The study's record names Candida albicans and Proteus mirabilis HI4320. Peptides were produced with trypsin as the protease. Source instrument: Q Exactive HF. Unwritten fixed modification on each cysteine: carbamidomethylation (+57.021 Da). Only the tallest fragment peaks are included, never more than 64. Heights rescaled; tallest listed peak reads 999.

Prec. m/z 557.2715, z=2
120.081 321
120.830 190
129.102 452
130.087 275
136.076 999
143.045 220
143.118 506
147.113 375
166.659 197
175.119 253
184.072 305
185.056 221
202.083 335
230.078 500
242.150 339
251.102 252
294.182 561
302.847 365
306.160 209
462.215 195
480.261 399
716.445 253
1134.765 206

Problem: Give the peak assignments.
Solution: 147.113 y1 +K; 294.182 y2 +F; 480.261 y3 +W; 230.078 b2 +ND; 129.102 y1-H2O; 130.087 y1-NH3; 202.083 a2; 242.150 internal LQ; 462.215 internal QWF; 120.081 immonium F; 136.076 immonium Y

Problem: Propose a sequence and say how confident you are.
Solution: NDYLQWFK 98%